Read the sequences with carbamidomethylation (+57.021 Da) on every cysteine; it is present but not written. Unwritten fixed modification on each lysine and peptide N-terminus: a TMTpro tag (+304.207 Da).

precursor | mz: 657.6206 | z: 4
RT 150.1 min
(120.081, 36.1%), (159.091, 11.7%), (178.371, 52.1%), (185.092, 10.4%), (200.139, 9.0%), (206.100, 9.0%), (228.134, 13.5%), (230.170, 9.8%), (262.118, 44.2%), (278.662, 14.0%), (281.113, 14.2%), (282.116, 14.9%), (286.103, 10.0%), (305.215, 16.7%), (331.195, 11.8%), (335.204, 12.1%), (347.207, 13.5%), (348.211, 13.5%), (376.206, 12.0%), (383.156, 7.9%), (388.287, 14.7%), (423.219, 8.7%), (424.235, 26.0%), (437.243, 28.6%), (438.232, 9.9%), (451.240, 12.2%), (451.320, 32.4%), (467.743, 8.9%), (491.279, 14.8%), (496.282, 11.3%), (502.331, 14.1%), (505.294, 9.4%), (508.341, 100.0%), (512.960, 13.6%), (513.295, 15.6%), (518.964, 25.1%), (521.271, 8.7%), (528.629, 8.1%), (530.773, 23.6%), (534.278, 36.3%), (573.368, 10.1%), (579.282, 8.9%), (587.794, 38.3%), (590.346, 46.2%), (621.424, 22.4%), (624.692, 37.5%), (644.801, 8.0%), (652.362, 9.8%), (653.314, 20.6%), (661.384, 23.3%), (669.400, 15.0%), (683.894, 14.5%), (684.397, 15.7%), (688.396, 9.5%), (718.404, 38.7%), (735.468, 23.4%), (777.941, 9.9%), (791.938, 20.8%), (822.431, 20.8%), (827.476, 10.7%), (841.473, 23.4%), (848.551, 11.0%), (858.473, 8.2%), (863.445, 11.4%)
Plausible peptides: {"GEVASDAKS[Phospho]FVLNLGK": 0.98}
Formula: C96[13C]21H195N22[15N]6O36P
Mass error: -0.8 ppm
Matched intensity: 37%
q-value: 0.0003
Protein match: Galectin-1 (Lgals1, P16045)
Position in protein: 22-37
Taxon: Mus musculus
Observed mass: 2626.453 Da
Residues the ladder does not order: G1-E2, S5-D6, A7-K8, S9-V11
Ions assigned:
| m/z | ion |
|---|---|
| 120.08 | Imm-F |
| 305.22 | cleaved tag |
| 451.32 | y1 |
| 491.28 | b2 |
| 508.34 | y2 |
| 590.35 | b3 |
| 621.42 | y3 |
| 661.38 | b4 |
| 683.89 | b8^2 |
| 684.40 | b8^2 13C |
| 718.40 | b9-H3PO4^2 |
| 735.47 | y4 |
| 791.94 | b10-H3PO4^2 |
| 841.47 | b11-H3PO4^2 |
| 848.55 | y5 |
| 863.45 | b6 |

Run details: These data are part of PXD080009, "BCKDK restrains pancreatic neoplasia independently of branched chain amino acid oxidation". Sampled organism(s): Mus musculus. Mouse pancreas tissue from a KRAS G12D PanIN model was analysed to study the role of BCKDK and BCKDH complex loss in pancreatic neoplasia. Phosphopeptides were enriched and quantified with TMT 16-plex labelling. Recorded for this sample: material: pancreas tissue; extract: phosphopeptide enrichment (Fe-NTA). The proteins underwent trypsin digestion. MS2 spectra: HCD, acquired on Orbitrap Fusion Lumos.